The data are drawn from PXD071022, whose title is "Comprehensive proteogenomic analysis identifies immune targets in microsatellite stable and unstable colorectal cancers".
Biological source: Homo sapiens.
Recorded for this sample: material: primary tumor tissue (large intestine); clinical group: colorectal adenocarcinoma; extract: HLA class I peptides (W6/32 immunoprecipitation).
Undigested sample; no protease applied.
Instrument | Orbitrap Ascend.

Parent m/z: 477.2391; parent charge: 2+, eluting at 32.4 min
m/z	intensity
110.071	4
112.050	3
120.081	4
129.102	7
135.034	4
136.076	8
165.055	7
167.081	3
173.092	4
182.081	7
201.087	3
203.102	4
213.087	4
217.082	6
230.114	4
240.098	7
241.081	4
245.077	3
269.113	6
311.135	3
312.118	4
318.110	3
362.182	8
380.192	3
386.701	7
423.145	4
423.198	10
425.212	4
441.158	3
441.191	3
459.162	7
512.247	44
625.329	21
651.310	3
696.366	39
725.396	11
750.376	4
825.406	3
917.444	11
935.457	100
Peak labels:
* 182.081 = y1 +Y
* 269.113 = y2 +S
* 425.212 = y3 +R
* 512.247 = y4 +S
* 625.329 = y5 +L
* 696.366 = y6 +A
* 825.406 = y7 +E
* 386.701 = b7++
* 240.098 = b2-H2O
* 241.081 = b2-NH3
* 311.135 = b3-H2O
* 312.118 = b3-NH3
* 230.114 = a2
* 173.092 = int EA-CO
* 201.087 = int EA
* 136.076 = imm. Y
ID: QEALSRSY
Estimated confidence: confident, 99%
Modifications: none; Molecular formula: C40H64N12O15; Theoretical neutral mass: 952.4614 Da; Precursor mass error: +2.3 ppm; Explained intensity: 43%; Backbone bonds with an ion: 7 of 7; Protein match: Charged multivesicular body protein 5 (CHMP5, Q9NZZ3); Species: Homo sapiens; Neutral mass: 952.464 Da; Stretches of unproven order: none